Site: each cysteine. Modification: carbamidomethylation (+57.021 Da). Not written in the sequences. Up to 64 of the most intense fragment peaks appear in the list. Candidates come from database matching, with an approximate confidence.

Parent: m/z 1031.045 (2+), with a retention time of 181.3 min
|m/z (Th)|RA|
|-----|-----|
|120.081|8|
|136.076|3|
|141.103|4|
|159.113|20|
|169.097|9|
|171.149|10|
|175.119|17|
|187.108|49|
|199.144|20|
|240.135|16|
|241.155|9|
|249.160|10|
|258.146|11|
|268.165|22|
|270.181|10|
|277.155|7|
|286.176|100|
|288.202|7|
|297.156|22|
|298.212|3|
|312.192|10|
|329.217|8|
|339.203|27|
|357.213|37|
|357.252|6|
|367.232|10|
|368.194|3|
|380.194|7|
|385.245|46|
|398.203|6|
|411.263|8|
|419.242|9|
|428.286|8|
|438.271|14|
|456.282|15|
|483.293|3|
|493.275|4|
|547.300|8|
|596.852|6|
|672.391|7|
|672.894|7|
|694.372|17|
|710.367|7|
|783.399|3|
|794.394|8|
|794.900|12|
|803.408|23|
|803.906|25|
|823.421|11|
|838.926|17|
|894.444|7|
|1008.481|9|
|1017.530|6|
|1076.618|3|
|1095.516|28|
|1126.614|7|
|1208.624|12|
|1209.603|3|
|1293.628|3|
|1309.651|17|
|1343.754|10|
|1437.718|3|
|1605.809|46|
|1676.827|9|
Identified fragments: F immonium at 120.081; a2+ at 159.113; b2-H2O+ at 169.097; int. VV-CO at 171.149; y1+ at 175.119; b2+ at 187.108; int. VV at 199.144; int. APA at 240.135; b3-H2O+ at 268.165; int. VVA at 270.181; b3+ at 286.176; y2+ at 288.202; int. PAQ at 297.156; int. VVV at 298.212; int. VAPA at 339.203; a4+ at 357.252; b4-H2O+ at 367.232; int. APAQ at 368.194; b4+ at 385.245; int. PAQT at 398.203; y3+ at 419.242; a5+ at 428.286; b5-H2O+ at 438.271; b5+ at 456.282; y4+ at 547.300; y5+ at 694.372; y12-H2O++ at 710.367; y14-H2O++ at 794.394; y14-NH3++ at 794.900; y14++ at 803.408; y14++ iso1 at 803.906; y6+ at 823.421; y15++ at 838.926; y7+ at 894.444; y8+ at 1008.481; y9+ at 1095.516; y10+ at 1208.624; y11+ at 1309.651; y12+ at 1437.718; y14+ at 1605.809; y15+ at 1676.827
Best match: SVVVAPAQTLSNAEFQMLR [0.99]
Mods: none
Molecular formula: C90H149N25O28S
Calculated mass: 2060.0725 Da
Intensity explained: 80%
Bond coverage: 16 of 18
Organism: Homo sapiens
Residues whose order the peaks leave open: S1-V2, P6-A7

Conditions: Sample species: Homo sapiens. Recorded for this sample: method: Q Exactive, LC-MS/MS. Dissociation method: HCD.